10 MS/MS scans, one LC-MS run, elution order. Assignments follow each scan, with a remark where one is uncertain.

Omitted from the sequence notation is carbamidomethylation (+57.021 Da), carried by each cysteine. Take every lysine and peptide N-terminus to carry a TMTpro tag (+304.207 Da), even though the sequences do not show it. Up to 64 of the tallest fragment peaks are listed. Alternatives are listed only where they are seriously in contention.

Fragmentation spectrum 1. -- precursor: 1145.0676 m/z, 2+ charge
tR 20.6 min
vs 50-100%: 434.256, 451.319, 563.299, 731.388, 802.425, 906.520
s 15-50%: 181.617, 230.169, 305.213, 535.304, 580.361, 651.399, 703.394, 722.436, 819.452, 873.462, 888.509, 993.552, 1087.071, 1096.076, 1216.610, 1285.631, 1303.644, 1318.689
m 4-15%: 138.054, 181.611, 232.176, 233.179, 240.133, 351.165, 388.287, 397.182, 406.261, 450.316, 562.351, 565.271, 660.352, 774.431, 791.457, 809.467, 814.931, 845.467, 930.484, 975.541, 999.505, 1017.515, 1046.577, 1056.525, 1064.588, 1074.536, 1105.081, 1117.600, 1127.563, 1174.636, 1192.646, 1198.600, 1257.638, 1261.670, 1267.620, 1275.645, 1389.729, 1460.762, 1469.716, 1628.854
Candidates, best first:
- EEPAAAGSGAAS(ph)PSAAEK, 0.70
- EEPAAAGSGAASPS(ph)AAEK, 0.30
Same sequence; the site is what is uncertain.
Identified fragments, assuming the first: internal PAA (240.133) | whole tag (305.213) | a(1) (406.261) | b(1) (434.256) | y(1) (451.319) | a(2) (535.304) | y(2)-H2O (562.351) | b(2) (563.299) | y(2) (580.361) | y(3) (651.399) | b(3) (660.352) | a(4) (703.394) | y(4) (722.436) | b(4) (731.388) | a(5) (774.431) | y(5)-H2O (791.457) | b(5) (802.425) | y(5) (809.467) | y(16)-H3PO4++ (814.931) | a(6) (845.467) | b(6) (873.462) | y(6)-H2O (888.509) | y(6) (906.520) | b(7) (930.484) | y(7)-H3PO4 (975.541) | b(8)-H2O (999.505) | b(8) (1017.515) | y(8)-H3PO4 (1046.577) | b(9)-H2O (1056.525) | b(9) (1074.536) | precursor-H3PO4++ (1096.076) | b(10)-H2O (1127.563) | y(10)-H3PO4 (1174.636) | b(11)-H2O (1198.600) | b(11) (1216.610) | y(11)-H3PO4 (1261.670) | b(12)-H3PO4 (1285.631) | y(12)-H3PO4 (1318.689) | y(13)-H3PO4 (1389.729) | y(14)-H3PO4 (1460.762) | b(14)-H3PO4 (1469.716) | y(16)-H3PO4 (1628.854)

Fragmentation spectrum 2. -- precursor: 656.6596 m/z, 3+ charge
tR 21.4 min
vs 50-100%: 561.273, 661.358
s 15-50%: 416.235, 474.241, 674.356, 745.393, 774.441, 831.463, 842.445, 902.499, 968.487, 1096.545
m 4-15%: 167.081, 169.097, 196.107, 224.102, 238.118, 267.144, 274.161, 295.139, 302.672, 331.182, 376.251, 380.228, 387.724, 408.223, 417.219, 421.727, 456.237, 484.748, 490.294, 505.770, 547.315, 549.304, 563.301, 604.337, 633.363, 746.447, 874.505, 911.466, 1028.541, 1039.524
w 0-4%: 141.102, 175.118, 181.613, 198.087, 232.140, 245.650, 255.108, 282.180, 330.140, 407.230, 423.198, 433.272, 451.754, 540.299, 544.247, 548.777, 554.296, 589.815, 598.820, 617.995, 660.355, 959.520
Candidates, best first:
- AGGGGGLGAGS(ph)PALSGGQGR, 0.99
Calculated mass: 1966.9547 Da; Precursor error: +1.2 ppm
Identified fragments: internal PA-CO (141.102) | internal PA (169.097) | y(1) (175.118) | y(2) (232.140) | internal PAL (282.180) | internal SGGQ (330.140) | b(1) (376.251) | y(4) (417.219) | y(9)++ (421.727) | b(2) (433.272) | y(10)-H3PO4++ (456.237) | y(5) (474.241) | y(11)-H3PO4++ (484.748) | b(3) (490.294) | y(6)-NH3 (544.247) | b(4) (547.315) | y(13)-H3PO4++ (548.777) | y(6) (561.273) | b(5) (604.337) | a(6) (633.363) | b(6) (661.358) | y(7) (674.356) | y(8) (745.393) | a(7) (746.447) | b(7) (774.441) | b(8) (831.463) | y(9) (842.445) | a(9) (874.505) | b(9) (902.499) | y(10)-H3PO4 (911.466) | b(10) (959.520) | y(11)-H3PO4 (968.487) | b(11)-H3PO4 (1028.541) | y(12)-H3PO4 (1039.524) | y(13)-H3PO4 (1096.545)

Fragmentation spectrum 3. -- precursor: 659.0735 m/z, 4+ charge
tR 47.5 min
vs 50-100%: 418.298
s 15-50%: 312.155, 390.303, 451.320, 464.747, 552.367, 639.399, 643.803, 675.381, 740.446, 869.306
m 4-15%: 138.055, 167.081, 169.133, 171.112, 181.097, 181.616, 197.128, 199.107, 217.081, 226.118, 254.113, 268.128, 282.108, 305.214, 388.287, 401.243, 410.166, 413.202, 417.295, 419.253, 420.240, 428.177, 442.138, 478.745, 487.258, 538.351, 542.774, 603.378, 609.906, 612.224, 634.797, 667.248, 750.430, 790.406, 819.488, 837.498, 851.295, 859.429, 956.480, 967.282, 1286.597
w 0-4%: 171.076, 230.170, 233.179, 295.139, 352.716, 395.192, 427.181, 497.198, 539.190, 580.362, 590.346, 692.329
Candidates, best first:
- IPCDS(ph)PQSDPVDTPTSTK, 0.99
Calculated mass: 2632.2589 Da; Precursor error: +2.3 ppm
Identified fragments: internal PV-CO (169.133) | internal TP-CO (171.112) | internal TP-H2O (181.097) | internal PV (197.128) | internal TP (199.107) | internal DT (217.081) | internal PQ (226.118) | whole tag (305.214) | internal DPV (312.155) | a(1) (390.303) | internal PVDT (413.202) | b(1) (418.298) | y(5)++ (419.253) | internal DPVD (427.181) | internal PQSD (428.177) | y(1) (451.320) | y(2) (552.367) | y(3) (639.399) | b(3) (675.381) | y(4) (740.446) | b(4) (790.406) | y(5)-H2O (819.488) | y(5) (837.498) | b(5)-H3PO4 (859.429) | b(6)-H3PO4 (956.480) | b(9)-H3PO4 (1286.597)

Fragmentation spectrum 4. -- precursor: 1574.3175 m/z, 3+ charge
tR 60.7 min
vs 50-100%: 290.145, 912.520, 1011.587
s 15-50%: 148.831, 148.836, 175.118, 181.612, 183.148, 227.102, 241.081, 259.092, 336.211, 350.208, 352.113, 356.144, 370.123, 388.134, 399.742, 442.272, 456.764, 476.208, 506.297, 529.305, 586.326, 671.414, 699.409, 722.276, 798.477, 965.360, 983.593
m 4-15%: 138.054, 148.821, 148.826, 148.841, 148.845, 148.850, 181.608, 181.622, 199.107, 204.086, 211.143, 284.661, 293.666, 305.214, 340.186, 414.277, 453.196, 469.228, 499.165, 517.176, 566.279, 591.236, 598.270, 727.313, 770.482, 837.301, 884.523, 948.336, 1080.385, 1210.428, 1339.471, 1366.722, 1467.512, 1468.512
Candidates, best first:
- HSGLVNVPEEPIEEEEEEEEEEEEEEEEDQDMDADDR, 0.90
Calculated mass: 4719.9222 Da; Precursor error: +1.8 ppm
Identified fragments: y(1) (175.118) | internal PI-CO (183.148) | internal PE-CO (199.107) | internal PI (211.143) | internal PE (227.102) | internal EE-H2O (241.081) | internal EE (259.092) | b(3)-H2O++ (284.661) | y(2) (290.145) | b(3)++ (293.666) | whole tag (305.214) | internal EPI (340.186) | b(4)++ (350.208) | internal PEE (356.144) | internal EEE-H2O (370.123) | internal EEE (388.134) | b(5)++ (399.742) | a(1) (414.277) | b(1) (442.272) | internal PEEP (453.196) | b(6)++ (456.764) | internal EEPI (469.228) | y(4) (476.208) | b(7)++ (506.297) | internal EEEE (517.176) | b(2) (529.305) | internal PEEPI (566.279) | b(3) (586.326) | y(5) (591.236) | internal PIEEE (598.270) | a(4) (671.414) | b(4) (699.409) | y(6) (722.276) | internal PIEEEE (727.313) | a(5) (770.482) | b(5) (798.477) | y(7) (837.301) | a(6) (884.523) | b(6) (912.520) | y(8)-NH3 (948.336) | y(8) (965.360) | a(7) (983.593) | b(7) (1011.587) | y(9) (1080.385) | b(10) (1366.722) | y(12) (1467.512) | y(12) 13C (1468.512)

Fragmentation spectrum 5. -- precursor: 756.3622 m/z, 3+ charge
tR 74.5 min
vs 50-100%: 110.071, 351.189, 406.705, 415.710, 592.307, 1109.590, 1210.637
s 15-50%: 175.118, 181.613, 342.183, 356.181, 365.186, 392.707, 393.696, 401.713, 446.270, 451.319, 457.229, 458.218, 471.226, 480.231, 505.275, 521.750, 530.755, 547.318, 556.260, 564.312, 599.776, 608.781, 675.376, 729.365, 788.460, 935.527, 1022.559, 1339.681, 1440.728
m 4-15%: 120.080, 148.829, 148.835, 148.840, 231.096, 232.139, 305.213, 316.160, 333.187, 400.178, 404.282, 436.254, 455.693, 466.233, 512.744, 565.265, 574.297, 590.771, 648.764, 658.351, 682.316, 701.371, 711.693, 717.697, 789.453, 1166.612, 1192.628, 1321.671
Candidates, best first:
- MS(ph)SHTETSSFLQTLTGR, 0.85
- MSS(ph)HTETSSFLQTLTGR, 0.15
Same sequence; the site is what is uncertain.
Calculated mass: 2266.0626 Da; Precursor error: +1.0 ppm
Identified fragments, assuming the first: imm(H) (110.071) | imm(F) (120.080) | y(1) (175.118) | internal TE (231.096) | y(2) (232.139) | whole tag (305.213) | y(3)-NH3 (316.160) | y(3) (333.187) | b(4)-H3PO4++ (365.186) | b(5)-H3PO4++ (415.710) | b(1) (436.254) | y(4) (446.270) | b(5)-H2O++ (455.693) | b(6)-H3PO4++ (480.231) | b(2)-H3PO4 (505.275) | b(7)-H3PO4++ (530.755) | y(5) (547.318) | b(3)-H3PO4 (592.307) | y(6)-NH3 (658.351) | y(6) (675.376) | b(4)-H3PO4 (729.365) | y(7) (788.460) | y(8) (935.527) | y(9) (1022.559) | y(10) (1109.590) | y(11)-H2O (1192.628) | y(11) (1210.637) | y(12)-H2O (1321.671) | y(12) (1339.681) | y(13) (1440.728)

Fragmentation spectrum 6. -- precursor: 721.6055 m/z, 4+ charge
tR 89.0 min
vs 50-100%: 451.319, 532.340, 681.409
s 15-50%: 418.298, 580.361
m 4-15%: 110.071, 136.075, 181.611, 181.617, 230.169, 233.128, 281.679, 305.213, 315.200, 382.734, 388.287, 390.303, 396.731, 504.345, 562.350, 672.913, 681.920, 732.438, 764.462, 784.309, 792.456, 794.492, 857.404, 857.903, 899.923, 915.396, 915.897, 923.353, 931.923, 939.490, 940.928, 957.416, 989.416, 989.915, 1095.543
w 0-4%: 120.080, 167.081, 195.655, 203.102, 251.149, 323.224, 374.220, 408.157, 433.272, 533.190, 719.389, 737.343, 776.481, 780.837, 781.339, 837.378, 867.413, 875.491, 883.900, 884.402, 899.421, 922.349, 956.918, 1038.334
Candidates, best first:
- INPYM(ox)SS(ph)PCHIEM(ox)ILTEK, 0.80
- INPYM(ox)S(ph)SPCHIEM(ox)ILTEK, 0.15
Same sequence; the site is what is uncertain.
Identified fragments, assuming the first: imm(H) (110.071) | imm(Y) (136.075) | internal HI (251.149) | y(2)-H2O++ (281.679) | whole tag (305.213) | a(1) (390.303) | internal PYM(ox) (408.157) | b(1) (418.298) | y(1) (451.319) | a(2) (504.345) | b(2) (532.340) | y(2)-H2O (562.350) | y(2) (580.361) | y(3) (681.409) | a(4) (764.462) | y(4)-H2O (776.481) | internal PCHIEM(ox) (784.309) | b(4) (792.456) | y(4) (794.492) | b(5)-CH4SO (875.491) | b(12)++ (915.396) | b(12)++ 13C (915.897) | b(5) (939.490) | b(7)-H3PO4 (1095.543)

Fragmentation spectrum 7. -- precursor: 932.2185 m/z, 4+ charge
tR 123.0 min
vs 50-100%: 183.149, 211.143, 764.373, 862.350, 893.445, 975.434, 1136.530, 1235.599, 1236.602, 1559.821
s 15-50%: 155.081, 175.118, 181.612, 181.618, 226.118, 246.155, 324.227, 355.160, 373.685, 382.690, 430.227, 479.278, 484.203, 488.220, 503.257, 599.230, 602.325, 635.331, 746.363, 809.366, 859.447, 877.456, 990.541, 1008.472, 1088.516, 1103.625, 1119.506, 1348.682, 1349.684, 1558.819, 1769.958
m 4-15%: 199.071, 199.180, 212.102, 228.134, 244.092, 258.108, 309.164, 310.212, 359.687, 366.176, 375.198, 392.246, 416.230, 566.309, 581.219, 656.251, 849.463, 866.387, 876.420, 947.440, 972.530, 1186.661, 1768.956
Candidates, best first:
- SSSS(ph)ELLLTGPGAEEDPLPLIVQDQYVQEAR, 0.85
- SSS(ph)SELLLTGPGAEEDPLPLIVQDQYVQEAR, 0.10
Same sequence; the site is what is uncertain.
Calculated mass: 3724.8409 Da; Precursor error: +1.1 ppm
Identified fragments, assuming the first: internal GP (155.081) | y(1) (175.118) | internal PL-CO (183.149) | internal PL (211.143) | internal GPG (212.102) | internal PGA (226.118) | internal VQ (228.134) | internal QD (244.092) | y(2) (246.155) | internal QE (258.108) | internal LPL (324.227) | internal PGAE (355.160) | y(3) (375.198) | b(1) (392.246) | b(2) (479.278) | internal PGAEE (484.203) | y(4) (503.257) | b(3) (566.309) | internal PGAEED (599.230) | y(5) (602.325) | b(4)-H3PO4 (635.331) | b(5)-H3PO4 (764.373) | b(5) (862.350) | y(7)-NH3 (876.420) | b(6)-H3PO4 (877.456) | y(7) (893.445) | a(6) (947.440) | b(6) (975.434) | b(7)-H3PO4 (990.541) | y(8) (1008.472) | b(7) (1088.516) | b(8)-H3PO4 (1103.625) | y(9)-NH3 (1119.506) | y(9) (1136.530) | y(10) (1235.599) | y(10) 13C (1236.602) | y(11) (1348.682) | y(11) 13C (1349.684) | y(13) (1558.819) | y(15) (1768.956) | y(15) 13C (1769.958)

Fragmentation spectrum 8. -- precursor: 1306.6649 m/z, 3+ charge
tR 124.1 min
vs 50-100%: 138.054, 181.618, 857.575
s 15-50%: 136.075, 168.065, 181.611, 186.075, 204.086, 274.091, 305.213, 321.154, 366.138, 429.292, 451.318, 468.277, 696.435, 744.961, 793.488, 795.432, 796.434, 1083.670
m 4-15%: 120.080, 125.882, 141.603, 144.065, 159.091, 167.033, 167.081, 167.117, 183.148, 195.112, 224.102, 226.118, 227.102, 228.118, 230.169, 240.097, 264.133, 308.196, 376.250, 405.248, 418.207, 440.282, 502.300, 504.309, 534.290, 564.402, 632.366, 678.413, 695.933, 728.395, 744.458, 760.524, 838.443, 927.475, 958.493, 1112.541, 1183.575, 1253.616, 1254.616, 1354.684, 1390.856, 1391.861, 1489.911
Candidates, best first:
- YPLCSADAAVSTT(ph)PPGS(ph)PPPPPPLPEPPVLK, 0.35
- YPLCSADAAVS(ph)TTPPGS(ph)PPPPPPLPEPPVLK, 0.20
- YPLCSADAAVS(ph)TT(ph)PPGSPPPPPPLPEPPVLK, 0.10
- YPLCSADAAVST(ph)TPPGS(ph)PPPPPPLPEPPVLK, 0.10
- other, 0.25
Same sequence; the site is what is uncertain.
Identified fragments, assuming the first: imm(Y) (136.075) | whole tag (305.213) | internal PPL (308.196) | internal PPPL (405.248) | y(5)++ (429.292) | a(1) (440.282) | y(1) (451.318) | b(1) (468.277) | internal PPPPL (502.300) | internal PPLPE (534.290) | y(2) (564.402) | b(3) (678.413) | y(10)++ (695.933) | y(10)++ 13C (696.435) | y(11)++ (744.458) | y(11)++ 13C (744.961) | y(4) (760.524) | b(4) (838.443) | y(5) (857.575) | y(7) (1083.670) | b(9) (1253.616) | b(9) 13C (1254.616) | y(10) (1390.856) | y(10) 13C (1391.861)

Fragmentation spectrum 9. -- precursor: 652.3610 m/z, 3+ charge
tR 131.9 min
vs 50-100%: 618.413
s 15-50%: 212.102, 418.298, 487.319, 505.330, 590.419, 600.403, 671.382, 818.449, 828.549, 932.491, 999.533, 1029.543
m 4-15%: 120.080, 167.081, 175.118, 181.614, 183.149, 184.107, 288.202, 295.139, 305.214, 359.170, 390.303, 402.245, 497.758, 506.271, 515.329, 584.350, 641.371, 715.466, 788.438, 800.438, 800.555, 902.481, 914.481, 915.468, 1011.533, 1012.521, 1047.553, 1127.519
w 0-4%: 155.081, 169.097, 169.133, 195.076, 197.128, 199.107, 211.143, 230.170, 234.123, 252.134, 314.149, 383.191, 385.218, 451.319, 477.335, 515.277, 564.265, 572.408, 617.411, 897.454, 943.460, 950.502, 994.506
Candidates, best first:
- ISLPLPNFSS(ph)LNLR, 0.90
- ISLPLPNFS(ph)SLNLR, 0.10
Same sequence; the site is what is uncertain.
Calculated mass: 1954.0614 Da; Precursor error: -0.1 ppm
Identified fragments, assuming the first: imm(F) (120.080) | y(1) (175.118) | internal LP-CO (183.149) | internal PN-CO (184.107) | internal LP (211.143) | internal PN (212.102) | y(2) (288.202) | whole tag (305.214) | internal PNF (359.170) | y(3)-NH3 (385.218) | a(1) (390.303) | y(3) (402.245) | b(1) (418.298) | a(2) (477.335) | b(2)-H2O (487.319) | b(2) (505.330) | y(9)-H3PO4++ (515.277) | y(4) (515.329) | y(9)++ (564.265) | y(5)-H3PO4 (584.350) | a(3) (590.419) | b(3)-H2O (600.403) | b(3) (618.413) | y(6)-H3PO4 (671.382) | b(4) (715.466) | a(5) (800.555) | y(7)-H3PO4 (818.449) | b(5) (828.549) | y(8)-H3PO4 (932.491) | y(9)-H3PO4 (1029.543) | y(9) (1127.519)

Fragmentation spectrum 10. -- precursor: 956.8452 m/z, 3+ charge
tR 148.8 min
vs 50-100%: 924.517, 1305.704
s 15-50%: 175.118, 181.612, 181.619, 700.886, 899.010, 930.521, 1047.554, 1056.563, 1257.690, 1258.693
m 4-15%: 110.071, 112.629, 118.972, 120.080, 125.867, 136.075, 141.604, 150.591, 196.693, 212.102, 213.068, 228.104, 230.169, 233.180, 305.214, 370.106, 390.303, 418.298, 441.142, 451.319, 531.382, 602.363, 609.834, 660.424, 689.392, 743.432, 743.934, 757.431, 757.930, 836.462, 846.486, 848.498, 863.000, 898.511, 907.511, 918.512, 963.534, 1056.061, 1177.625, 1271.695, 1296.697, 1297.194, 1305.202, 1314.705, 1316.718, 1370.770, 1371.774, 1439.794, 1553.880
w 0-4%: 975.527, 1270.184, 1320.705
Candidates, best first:
- LLEGEESRIS(ph)LPLPNFSSLNLR, 0.98
Calculated mass: 2867.5119 Da; Precursor error: +0.7 ppm
Identified fragments: imm(F) (120.080) | y(1) (175.118) | whole tag (305.214) | a(1) (390.303) | b(1) (418.298) | b(2) (531.382) | y(5) (602.363) | b(8)++ (609.834) | b(3) (660.424) | y(6) (689.392) | b(10)-H3PO4++ (700.886) | b(11)-H3PO4++ (757.431) | b(11)-H3PO4++ 13C (757.930) | y(7) (836.462) | b(5) (846.486) | y(16)-H3PO4++ (898.511) | b(6) (975.527) | y(9) (1047.554) | y(19)-H3PO4++ (1056.061) | y(19)-H3PO4++ 13C (1056.563) | y(11) (1257.690) | y(11) 13C (1258.693) | y(12) (1370.770) | y(13)-H3PO4 (1439.794)

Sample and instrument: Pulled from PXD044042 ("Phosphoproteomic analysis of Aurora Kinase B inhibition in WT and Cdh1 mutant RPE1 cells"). The analysed material came from Homo sapiens. Urea lysis, reduction/alkylation, LysC/trypsin digestion, TMT16 labelling, pooling, Fe-NTA phosphopeptide enrichment, StageTip desalting; hrMS2 on Orbitrap Eclipse (flow-through fractionated by basic reverse phase for RTS-SPS-MS3). The sample: strain: RPE1; material: cells; tmt mix: wild type and Cdh1 mutant, barasertib and untreated. Enzymatic digestion was performed using trypsin. Spectra were acquired by HCD fragmentation; the instrument was Orbitrap Eclipse.